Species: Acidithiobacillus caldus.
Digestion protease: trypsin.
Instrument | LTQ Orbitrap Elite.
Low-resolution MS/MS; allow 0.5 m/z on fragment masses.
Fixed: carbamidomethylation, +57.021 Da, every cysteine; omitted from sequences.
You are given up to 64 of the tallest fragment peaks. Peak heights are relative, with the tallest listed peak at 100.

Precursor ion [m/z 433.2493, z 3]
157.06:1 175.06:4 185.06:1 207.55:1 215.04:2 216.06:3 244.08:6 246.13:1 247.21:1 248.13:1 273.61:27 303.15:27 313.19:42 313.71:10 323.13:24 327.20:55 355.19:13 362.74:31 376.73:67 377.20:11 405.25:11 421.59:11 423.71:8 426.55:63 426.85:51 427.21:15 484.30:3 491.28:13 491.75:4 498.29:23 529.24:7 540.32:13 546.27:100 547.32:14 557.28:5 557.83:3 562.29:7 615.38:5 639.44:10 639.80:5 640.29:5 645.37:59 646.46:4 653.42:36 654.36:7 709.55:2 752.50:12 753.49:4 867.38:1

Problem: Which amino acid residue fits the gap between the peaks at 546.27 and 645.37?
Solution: Observed 99.10, residue mass 99.07, matched to valine (V).

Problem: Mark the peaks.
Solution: y_1 +R = 175.06, y_2 +A = 246.13, y_3 +G = 303.15, y_4^2 +Q = 216.06, y_5 +D = 546.27, y_5^2 = 273.61, y_6 +V = 645.37, y_10^2 = 557.28, b_5 = 540.32, b_6 +L = 653.42, b_6^2 = 327.20, b_7 +V = 752.50, b_7^2 = 376.73, b_9^2 +DQ = 498.29, b_11^2 +GA = 562.29, y_5-NH3 = 529.24, a_3 = 313.19, y_6^2 or b_3-H2O = 323.13, parent-H2O^3 = 427.21, y_5 M+1 = 547.32, y_6 M+1 = 646.46, b_6 M+1 = 654.36, b_7 M+1 = 753.49

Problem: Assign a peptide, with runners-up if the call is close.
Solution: ALRQALVDQGAR (0.99)

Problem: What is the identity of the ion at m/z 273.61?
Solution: Ion y_5^2 is the peak at m/z 273.61: the last 5 residues (DQGAR), charge 2+.

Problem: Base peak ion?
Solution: Peak at m/z 546.27, assigned y_5: the last 5 residues (DQGAR), charge 1+.